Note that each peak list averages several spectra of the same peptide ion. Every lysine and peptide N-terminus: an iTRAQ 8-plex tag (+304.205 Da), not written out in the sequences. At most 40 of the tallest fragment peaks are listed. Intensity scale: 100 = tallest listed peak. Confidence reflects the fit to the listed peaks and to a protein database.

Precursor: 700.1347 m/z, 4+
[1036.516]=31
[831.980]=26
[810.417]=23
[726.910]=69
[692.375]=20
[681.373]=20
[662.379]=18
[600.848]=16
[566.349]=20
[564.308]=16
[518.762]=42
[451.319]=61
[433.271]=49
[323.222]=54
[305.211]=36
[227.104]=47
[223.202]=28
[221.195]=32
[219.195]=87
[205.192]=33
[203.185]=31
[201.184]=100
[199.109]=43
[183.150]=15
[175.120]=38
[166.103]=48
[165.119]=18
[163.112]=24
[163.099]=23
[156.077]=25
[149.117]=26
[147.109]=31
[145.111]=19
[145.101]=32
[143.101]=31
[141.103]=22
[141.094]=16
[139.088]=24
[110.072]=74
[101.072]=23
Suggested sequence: QMQVGGKDPLVPEEN[Deamidated]DK (99%)
Modified residues: deamidation on N15
Formula: C100[13C]21H201N30[15N]3O39S
Calculated monoisotopic mass: 2796.5096 Da
Matched intensity: 33%
From protein: DNA-directed RNA polymerase subunit omega (rpoZ, P0A800)
Location: 29-45
Taxon: Escherichia coli
Order taken from the database: V4-D8, P9-L10, P12-E13
Ion assignments:
[1036.516]=31 "y6"
[831.980]=26 "b10 2+"
[810.417]=23 "y4"
[726.910]=69 "b8 2+"
[692.375]=20 "b3"
[681.373]=20 "y3"
[662.379]=18 "int. GGKD"
[600.848]=16 "?"
[566.349]=20 "y2"
[564.308]=16 "b2"
[518.762]=42 "y6 2+"
[451.319]=61 "y1"
[433.271]=49 "b1"
[323.222]=54 "?"
[305.211]=36 "cleaved tag"
[227.104]=47 "?"
[223.202]=28 "?"
[221.195]=32 "?"
[219.195]=87 "?"
[205.192]=33 "?"
[203.185]=31 "?"
[201.184]=100 "?"
[199.109]=43 "?"
[183.150]=15 "?"
[175.120]=38 "?"
[166.103]=48 "?"
[165.119]=18 "?"
[163.112]=24 "?"
[163.099]=23 "?"
[156.077]=25 "?"
[149.117]=26 "?"
[147.109]=31 "?"
[145.111]=19 "?"
[145.101]=32 "?"
[143.101]=31 "?"
[141.103]=22 "?"
[141.094]=16 "?"
[139.088]=24 "?"
[110.072]=74 "?"
[101.072]=23 "Q immonium"

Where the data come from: The biological material was derived from Escherichia coli. These are HCD spectra.